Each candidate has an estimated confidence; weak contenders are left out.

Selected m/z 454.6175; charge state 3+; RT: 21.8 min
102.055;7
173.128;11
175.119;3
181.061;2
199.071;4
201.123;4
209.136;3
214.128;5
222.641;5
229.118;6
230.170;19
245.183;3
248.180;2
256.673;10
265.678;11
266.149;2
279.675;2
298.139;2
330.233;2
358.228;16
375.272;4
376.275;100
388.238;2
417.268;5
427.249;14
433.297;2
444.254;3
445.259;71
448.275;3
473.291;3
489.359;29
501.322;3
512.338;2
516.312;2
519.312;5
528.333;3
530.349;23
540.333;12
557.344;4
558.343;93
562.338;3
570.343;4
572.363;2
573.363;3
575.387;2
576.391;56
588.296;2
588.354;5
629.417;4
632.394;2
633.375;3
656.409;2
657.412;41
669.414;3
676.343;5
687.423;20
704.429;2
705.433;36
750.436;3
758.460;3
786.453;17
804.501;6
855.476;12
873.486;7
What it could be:
- (+229.16)-QSIVESLK(+229.16) [99%]
PTMs: a TMT 6/10/11-plex tag on the N-terminus and a TMT 6/10/11-plex tag on K8 | Monoisotopic mass: 1360.8332 Da | Source protein: Diphosphomevalonate decarboxylase (CTHT_0020910, G0S3G3) | Position in protein: 340-347 | Observed mass: 1360.831 Da | Residues whose order the peaks leave open: none
Labelled peaks: 376.275 (y1) | 558.343 (b3) | 445.259 (b2) | 576.391 (y3) | 657.412 (b4) | 705.433 (y4) | 489.359 (y2) | 530.349 (a3) | 687.423 (y4-H2O) | 230.170 (whole tag) | 786.453 (b5) | 358.228 (b1) | 427.249 (b2-H2O) | 540.333 (b3-H2O) | 855.476 (b6-H2O) | 173.128 (int SI-CO) | 873.486 (b6) | 102.055 (immonium E) | 229.118 (int VE) | 804.501 (y5) | 417.268 (a2) | 629.417 (a4) | 201.123 (int SI) | 245.183 (y2²⁺) | 758.460 (a5) | 330.233 (a1)

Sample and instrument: Taxonomy: Thermochaetoides thermophila. Sample details: strain: CGMCC 3.17990; material: mycelium; medium: CCM medium; time: 3 days growth; temperature: 30, 50 and 55 °C mixed in one TMT set; fraction: 11. Protease for the digest: trypsin. Instrument: Q Exactive Plus (fragmentation by HCD).